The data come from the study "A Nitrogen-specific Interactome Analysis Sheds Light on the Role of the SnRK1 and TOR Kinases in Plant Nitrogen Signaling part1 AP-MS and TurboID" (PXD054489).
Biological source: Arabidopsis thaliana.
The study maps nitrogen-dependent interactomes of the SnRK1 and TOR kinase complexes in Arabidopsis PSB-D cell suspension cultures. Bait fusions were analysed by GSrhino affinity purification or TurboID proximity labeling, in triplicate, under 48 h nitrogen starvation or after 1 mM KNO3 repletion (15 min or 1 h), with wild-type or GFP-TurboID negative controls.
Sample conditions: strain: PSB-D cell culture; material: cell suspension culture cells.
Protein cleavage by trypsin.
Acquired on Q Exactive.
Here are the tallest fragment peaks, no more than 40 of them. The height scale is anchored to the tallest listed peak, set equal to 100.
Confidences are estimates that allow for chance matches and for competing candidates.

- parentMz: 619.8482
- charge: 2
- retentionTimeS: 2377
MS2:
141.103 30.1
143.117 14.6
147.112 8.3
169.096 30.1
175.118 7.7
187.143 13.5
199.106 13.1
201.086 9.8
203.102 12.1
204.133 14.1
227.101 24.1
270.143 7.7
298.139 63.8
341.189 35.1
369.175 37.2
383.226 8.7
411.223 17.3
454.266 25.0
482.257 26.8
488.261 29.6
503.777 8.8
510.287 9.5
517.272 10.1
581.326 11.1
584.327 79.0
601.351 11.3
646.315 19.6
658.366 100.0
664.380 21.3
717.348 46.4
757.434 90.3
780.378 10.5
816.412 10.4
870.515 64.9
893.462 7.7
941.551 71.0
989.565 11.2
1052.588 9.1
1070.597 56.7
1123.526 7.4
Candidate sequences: {"APEALVGLFHGK": "99%"}
Modified residues: none
Formula: C58H91N15O15
Calculated monoisotopic mass: 1237.6819 Da
Precursor mass error: -0.0 ppm
Share of listed intensity explained: 80%
Bonds covered: 10 of 11
Precursor neutral mass: 1237.682 Da
Order not shown by the fragments: G7-L8
What each peak is: 147.11: y1, 204.13: y2, 341.19: y3, 488.26: y4, 658.37: y6, 757.43: y7, 870.52: y8, 941.55: y9, 1070.60: y10, 584.33: y11^2, 169.10: b2, 298.14: b3, 369.18: b4, 482.26: b5, 581.33: b6, 1052.59: y10-H2O, 141.10: a2, 270.14: a3, 454.27: a5, 199.11: int PE-CO, 201.09: int EA, 227.10: int PE, 411.22: int PEAL, 510.29: int PEALV